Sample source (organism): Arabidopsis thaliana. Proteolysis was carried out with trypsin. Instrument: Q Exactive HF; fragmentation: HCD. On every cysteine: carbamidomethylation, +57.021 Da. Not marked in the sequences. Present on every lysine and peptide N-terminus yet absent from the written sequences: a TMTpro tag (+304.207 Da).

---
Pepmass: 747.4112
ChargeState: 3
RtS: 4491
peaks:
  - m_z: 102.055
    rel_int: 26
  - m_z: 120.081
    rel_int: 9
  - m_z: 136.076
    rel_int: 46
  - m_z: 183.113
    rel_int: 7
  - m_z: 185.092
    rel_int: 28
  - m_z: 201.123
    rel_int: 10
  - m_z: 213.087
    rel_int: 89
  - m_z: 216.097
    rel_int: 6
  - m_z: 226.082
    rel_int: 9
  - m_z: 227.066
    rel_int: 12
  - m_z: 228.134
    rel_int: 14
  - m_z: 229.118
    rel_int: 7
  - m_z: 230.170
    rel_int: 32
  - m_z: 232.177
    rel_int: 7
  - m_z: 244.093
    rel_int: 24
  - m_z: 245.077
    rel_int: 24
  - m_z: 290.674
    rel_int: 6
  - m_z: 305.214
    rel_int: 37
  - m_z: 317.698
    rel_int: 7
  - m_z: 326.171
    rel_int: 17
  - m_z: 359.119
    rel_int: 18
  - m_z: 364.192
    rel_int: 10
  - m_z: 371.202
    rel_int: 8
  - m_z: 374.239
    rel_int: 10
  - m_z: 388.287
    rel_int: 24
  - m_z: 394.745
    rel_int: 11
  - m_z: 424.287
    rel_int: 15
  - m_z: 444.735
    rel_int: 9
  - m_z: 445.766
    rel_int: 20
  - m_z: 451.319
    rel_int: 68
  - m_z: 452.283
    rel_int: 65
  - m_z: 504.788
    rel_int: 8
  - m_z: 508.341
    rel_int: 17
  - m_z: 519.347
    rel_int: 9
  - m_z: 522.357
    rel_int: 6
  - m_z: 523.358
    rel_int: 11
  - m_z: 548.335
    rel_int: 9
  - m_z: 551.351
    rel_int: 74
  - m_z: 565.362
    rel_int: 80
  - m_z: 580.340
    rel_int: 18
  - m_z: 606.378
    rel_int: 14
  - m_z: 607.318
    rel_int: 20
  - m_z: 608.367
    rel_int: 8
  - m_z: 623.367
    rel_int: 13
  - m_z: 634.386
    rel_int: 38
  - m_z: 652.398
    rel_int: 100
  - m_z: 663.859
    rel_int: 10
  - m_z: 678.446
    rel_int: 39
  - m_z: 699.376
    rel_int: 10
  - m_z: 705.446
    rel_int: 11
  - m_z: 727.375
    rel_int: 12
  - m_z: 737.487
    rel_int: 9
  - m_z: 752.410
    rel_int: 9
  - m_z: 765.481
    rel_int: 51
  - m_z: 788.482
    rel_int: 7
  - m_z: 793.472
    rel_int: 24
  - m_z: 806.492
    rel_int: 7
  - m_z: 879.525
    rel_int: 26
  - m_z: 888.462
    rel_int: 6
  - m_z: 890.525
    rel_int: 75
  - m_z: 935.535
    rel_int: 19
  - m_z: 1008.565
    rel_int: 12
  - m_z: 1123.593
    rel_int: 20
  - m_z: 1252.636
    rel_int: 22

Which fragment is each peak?
451.319: y1 +K, 508.341: y2 +G, 623.367: y3 +D, 752.410: y4 +E, 519.347: b2 +TI, 606.378: b3 +S, 705.446: b4 +V, 806.492: b5 +T, 935.535: b6 +E, 788.482: b5-18, 102.055: E immonium, 136.076: Y immonium, 305.214: whole tag

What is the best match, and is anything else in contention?
TISVTEYLNYEDGK, probability 90%

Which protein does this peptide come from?
Methionine--tRNA ligase, cytoplasmic (At4g13780, Q9SVN5), residues 335 to 348 (other genes whose proteins hold it: 4).

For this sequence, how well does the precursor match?
Since the calculated m/z is 747.4029, the error works out to +11.1 ppm.

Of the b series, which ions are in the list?
b2, b3, b4, b5 and b6.

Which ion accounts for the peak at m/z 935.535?
The peak at m/z 935.535 is b6: the first 6 residues (TISVTE), charge 1+.